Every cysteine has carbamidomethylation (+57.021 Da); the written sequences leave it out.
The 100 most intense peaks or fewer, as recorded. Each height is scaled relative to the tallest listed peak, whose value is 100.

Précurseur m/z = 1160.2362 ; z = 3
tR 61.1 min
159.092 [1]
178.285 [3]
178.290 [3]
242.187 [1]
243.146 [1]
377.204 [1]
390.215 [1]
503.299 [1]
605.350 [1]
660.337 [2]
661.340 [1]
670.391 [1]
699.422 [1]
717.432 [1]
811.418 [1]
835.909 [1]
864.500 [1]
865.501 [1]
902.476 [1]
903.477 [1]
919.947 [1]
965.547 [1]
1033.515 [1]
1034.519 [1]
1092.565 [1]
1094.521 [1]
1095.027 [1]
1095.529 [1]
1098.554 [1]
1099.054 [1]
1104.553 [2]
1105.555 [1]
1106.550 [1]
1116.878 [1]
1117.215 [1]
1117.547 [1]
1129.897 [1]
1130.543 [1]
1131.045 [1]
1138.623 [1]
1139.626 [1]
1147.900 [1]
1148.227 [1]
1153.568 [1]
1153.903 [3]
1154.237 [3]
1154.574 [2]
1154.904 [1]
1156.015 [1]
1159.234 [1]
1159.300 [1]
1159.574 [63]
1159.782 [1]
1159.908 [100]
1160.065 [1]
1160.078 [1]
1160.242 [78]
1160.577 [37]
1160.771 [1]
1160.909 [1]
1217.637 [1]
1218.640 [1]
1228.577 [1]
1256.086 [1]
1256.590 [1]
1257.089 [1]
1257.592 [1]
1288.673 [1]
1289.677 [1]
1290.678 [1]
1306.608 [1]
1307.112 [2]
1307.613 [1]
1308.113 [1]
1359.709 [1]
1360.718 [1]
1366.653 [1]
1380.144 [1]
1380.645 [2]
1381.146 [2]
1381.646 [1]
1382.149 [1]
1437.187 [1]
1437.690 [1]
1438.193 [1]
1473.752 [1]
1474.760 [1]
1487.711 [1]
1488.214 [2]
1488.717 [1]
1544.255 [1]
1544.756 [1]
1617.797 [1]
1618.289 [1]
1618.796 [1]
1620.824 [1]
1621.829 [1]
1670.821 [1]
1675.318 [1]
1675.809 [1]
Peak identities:
b2 +KN	243.15
b3 +F	390.22
b4 +I	503.30
b6 +TL	717.43
b7 +F	864.50
b8 +T	965.55
b19++	1094.52
b6-H2O	699.42
prec-H2O+++	1153.90
prec+++	1159.91
imm(W)	159.09
b7 isotope	865.50
b19++ isotope	1095.03
b19++ 2nd isotope	1095.53
prec-H2O+++ isotope	1154.24
prec-H2O+++ 2nd isotope	1154.57
prec-H2O+++ 3rd isotope	1154.90
prec+++ isotope	1160.24
prec+++ 2nd isotope	1160.58
prec+++ 3rd isotope	1160.91
Candidates, best first: {"KNFITLFTGNETSDTWFNAAIAM[+15.9949]NKPWSEK selected as M+1": "50%", "KNFITLFTGN[+0.9840]ETSDTWFNAAIAM[+15.9949]NKPWSEK": "30%", "another sequence or form": "20%"}
The 1 Da shift has two readings: isotope or deamidation.

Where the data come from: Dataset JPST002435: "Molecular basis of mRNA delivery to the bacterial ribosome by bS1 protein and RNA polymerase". The sample analysed here came from Escherichia coli. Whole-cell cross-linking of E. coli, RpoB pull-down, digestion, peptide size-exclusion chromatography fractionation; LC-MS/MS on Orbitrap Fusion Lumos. Conditions of this sample: fraction: peptide SEC fraction 6. Digestion protease: trypsin. Instrument: Orbitrap Fusion Lumos (fragmentation by HCD).